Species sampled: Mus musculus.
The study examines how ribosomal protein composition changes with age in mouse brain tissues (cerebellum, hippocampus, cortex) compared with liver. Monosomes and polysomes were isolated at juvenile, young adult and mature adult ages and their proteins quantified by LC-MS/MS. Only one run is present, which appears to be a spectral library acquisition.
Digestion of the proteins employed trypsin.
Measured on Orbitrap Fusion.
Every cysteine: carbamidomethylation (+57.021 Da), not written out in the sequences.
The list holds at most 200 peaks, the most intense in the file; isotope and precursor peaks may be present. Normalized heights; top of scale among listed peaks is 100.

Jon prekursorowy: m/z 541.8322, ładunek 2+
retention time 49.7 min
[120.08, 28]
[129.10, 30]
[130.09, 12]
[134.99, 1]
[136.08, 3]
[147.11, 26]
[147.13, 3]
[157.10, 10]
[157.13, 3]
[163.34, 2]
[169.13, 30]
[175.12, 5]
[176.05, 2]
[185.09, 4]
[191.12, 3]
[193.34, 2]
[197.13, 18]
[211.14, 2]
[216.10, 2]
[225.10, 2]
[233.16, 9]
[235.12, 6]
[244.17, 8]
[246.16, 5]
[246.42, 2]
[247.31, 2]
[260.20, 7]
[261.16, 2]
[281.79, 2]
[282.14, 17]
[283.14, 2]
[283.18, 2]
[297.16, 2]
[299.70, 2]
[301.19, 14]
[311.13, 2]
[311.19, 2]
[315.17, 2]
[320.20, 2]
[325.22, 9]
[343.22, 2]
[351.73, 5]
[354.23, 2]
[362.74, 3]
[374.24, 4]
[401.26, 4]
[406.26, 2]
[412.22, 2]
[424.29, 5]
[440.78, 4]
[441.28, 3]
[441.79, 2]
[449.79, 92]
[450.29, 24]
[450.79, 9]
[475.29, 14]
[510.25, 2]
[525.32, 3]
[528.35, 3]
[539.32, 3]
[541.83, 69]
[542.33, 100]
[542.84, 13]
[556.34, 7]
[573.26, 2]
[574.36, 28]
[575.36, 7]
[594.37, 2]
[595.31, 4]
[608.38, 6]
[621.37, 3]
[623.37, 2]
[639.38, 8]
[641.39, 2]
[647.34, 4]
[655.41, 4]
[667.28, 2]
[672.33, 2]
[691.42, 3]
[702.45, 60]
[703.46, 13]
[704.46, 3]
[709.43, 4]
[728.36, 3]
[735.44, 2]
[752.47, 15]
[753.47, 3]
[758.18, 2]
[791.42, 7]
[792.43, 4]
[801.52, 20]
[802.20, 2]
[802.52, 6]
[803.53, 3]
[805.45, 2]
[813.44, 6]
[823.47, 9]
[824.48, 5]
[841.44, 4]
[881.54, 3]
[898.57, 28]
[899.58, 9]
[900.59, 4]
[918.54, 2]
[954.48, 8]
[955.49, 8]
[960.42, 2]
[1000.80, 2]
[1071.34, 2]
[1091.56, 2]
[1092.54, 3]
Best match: [Formyl]-GVPVKVTNIK [0.85] or other [0.15]
PTMs: formylation on the N-terminus | Formula: C49H87N13O14 | Precursor error: +0.3 ppm | Matched intensity: 63% | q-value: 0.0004 | Protein match: Argininosuccinate synthase (Ass1, P16460) | Residues: 230-239 | Observed mass: 1081.650 Da
Fragment annotation: 147.11 y1 | 260.20 y2 | 374.24 y3 | 475.29 y4 | 574.36 y5 | 702.45 y6 | 351.73 y6++ | 801.52 y7 | 401.26 y7++ | 898.57 y8 | 449.79 y8++ | 185.09 b2 | 282.14 b3 | 608.38 b6 | 709.43 b7 | 823.47 b8 | 129.10 y1-H2O | 130.09 y1-NH3 | 556.34 y5-H2O | 343.22 y6-NH3++ | 881.54 y8-NH3 | 440.78 y8-H2O++ | 441.28 y8-NH3++ | 691.42 b7-H2O | 805.45 b8-H2O | 918.54 b9-H2O | 157.10 a2 | 541.83 prec++ | 169.13 internal-VP-CO | 197.13 internal-VP | 216.10 internal-TN | 297.16 internal-VTN-H2O | 315.17 internal-VTN | 325.22 internal-PVK | 424.29 internal-VPVK | 639.38 internal-PVKVTN | 450.29 y8++ isotope | 575.36 y5 isotope | 703.46 y6 isotope | 704.46 y6 2nd isotope | 802.52 y7 isotope | 803.53 y7 2nd isotope | 824.48 b8 isotope | 899.58 y8 isotope | 900.59 y8 2nd isotope